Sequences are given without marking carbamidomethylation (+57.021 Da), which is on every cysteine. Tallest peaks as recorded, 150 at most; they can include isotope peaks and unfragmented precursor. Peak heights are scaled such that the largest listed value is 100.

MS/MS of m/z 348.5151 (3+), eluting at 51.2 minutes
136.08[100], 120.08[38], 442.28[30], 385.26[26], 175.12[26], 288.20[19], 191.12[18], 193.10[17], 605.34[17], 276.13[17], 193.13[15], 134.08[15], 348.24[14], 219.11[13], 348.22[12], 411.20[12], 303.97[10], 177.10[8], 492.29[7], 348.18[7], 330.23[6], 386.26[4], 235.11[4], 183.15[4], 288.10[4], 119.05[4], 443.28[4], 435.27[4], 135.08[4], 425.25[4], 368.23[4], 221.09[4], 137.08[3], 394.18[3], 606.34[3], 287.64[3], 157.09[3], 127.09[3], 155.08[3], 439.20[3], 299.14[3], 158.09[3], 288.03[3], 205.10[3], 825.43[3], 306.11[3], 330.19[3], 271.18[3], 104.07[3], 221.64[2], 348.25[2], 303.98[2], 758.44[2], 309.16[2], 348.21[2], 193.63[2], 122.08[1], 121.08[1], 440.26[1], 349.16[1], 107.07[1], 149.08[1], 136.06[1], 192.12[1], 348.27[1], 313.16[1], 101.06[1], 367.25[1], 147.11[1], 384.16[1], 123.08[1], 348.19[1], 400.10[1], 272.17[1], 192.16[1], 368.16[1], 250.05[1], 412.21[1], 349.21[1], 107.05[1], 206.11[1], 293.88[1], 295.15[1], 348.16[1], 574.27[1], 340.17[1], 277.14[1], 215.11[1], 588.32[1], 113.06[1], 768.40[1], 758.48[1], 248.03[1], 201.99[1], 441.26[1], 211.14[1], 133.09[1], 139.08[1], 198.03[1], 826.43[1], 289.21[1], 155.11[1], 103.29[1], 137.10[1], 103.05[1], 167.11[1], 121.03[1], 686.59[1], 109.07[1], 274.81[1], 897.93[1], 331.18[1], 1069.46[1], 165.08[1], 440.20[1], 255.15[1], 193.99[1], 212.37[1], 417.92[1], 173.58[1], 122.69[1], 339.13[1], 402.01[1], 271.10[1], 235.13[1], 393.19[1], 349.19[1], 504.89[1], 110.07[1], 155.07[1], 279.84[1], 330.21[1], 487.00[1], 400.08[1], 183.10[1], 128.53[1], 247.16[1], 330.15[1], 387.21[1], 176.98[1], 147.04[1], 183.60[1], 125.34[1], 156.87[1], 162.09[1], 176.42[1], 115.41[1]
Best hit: AFGYYGPLR
Estimated confidence: very strong, 99%
Not ruled out: none found
Mods: none | Formula: C51H70N12O12 | Monoisotopic mass: 1042.5236 Da | Precursor mass error: -0.1 ppm | Intensity explained: 69% | Cleavages seen: 7 of 8 | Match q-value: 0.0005 | Protein match: Serine/arginine-rich splicing factor 3 (Srsf3, P84104)
Fragment ions: 120.08 imm F; 121.08 imm F iso1; 127.09 GP-CO internal; 136.08 imm Y; 137.08 imm Y iso1; 155.08 GP internal; 158.09 y(1)-NH3; 175.12 y(1); 177.10 FG-CO internal; 183.15 PL-CO internal; 191.12 a(2); 192.12 a(2) iso1; 193.10 GY-CO internal; 193.13 y(3)²⁺; 193.63 y(3)²⁺ iso1; 205.10 FG internal; 211.14 PL internal; 219.11 b(2); 221.09 GY internal; 221.64 y(4)²⁺; 271.18 y(2)-NH3; 276.13 b(3); 277.14 b(3) iso1; 288.20 y(2); 289.21 y(2) iso1; 367.25 y(3)-H2O; 368.16 FGY internal; 368.23 y(3)-NH3; 384.16 GYY internal; 385.26 y(3); 386.26 y(3) iso1; 411.20 a(4); 412.21 a(4) iso1; 425.25 y(4)-NH3; 439.20 b(4); 440.20 b(4) iso1; 442.28 y(4); 443.28 y(4) iso1; 588.32 y(5)-NH3; 605.34 y(5); 606.34 y(5) iso1; 768.40 y(6); 825.43 y(7); 826.43 y(7) iso1

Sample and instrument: The sample is from Mus musculus. The sample: material: brain hemisphere dissociated cells; genotype: wild type (R6/2 littermate); treatment: UV cross-linked (254 nm); extract: oligo(dT) pull-down of RNA-bound peptides; method: Q Exactive HF, C18 nanoLC, DDA. The peptides result from digestion with trypsin. The experiment used HCD for fragmentation.